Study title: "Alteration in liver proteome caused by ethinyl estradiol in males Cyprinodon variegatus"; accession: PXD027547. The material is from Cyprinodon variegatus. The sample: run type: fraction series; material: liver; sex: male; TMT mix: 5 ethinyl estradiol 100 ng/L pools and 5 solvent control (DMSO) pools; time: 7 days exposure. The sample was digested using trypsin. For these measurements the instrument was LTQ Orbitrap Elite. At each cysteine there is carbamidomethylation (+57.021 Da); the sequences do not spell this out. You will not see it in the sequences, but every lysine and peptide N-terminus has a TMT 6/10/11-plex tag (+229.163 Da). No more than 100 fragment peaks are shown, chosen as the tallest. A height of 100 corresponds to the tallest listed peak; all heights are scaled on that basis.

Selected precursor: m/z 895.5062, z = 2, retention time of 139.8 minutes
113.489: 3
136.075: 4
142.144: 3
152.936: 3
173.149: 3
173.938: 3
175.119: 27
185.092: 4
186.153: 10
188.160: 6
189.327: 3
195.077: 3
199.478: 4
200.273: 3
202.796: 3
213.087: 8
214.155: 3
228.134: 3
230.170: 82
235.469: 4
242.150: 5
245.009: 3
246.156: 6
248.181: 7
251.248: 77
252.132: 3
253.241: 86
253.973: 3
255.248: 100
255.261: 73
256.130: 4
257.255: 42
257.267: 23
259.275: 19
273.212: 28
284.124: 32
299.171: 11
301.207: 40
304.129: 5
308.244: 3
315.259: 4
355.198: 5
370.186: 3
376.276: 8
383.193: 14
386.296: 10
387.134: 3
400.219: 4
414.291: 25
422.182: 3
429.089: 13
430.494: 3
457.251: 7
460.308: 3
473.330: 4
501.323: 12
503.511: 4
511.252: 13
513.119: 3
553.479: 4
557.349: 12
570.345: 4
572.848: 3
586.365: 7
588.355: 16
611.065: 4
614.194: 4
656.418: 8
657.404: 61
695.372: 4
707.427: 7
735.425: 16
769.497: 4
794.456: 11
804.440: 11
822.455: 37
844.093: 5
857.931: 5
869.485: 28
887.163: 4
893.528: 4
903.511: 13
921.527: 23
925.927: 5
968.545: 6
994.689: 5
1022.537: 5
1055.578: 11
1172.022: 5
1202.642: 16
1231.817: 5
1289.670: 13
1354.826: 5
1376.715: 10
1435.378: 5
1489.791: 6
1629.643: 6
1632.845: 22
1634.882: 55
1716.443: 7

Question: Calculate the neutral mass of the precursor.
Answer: Take the m/z, subtract 1.00728, multiply what remains by 2, and you get 1788.998 Da.

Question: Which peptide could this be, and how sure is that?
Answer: ALSSFSVPDAVQIAR
Probability: 99%

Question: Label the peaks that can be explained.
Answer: 175.119 [y1], 230.170 [intact tag], 246.156 [y2], 273.212 [a1], 284.124 [int(PDA)], 299.171 [int(AVQ)], 301.207 [b1], 383.193 [int(VPDA)], 386.296 [a2], 414.291 [b2], 473.330 [a3], 501.323 [b3], 511.252 [int(PDAVQ)], 570.345 [b4-H2O], 586.365 [y5], 588.355 [b4], 657.404 [y6], 707.427 [a5], 735.425 [b5], 794.456 [a6], 804.440 [b6-H2O], 822.455 [b6], 869.485 [y8], 893.528 [a7], 903.511 [b7-H2O], 921.527 [b7], 968.545 [y9], 1055.578 [y10], 1202.642 [y11], 1376.715 [y13], 1489.791 [y14]

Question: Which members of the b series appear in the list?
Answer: b1, b2, b3, b4, b5, b6 and b7.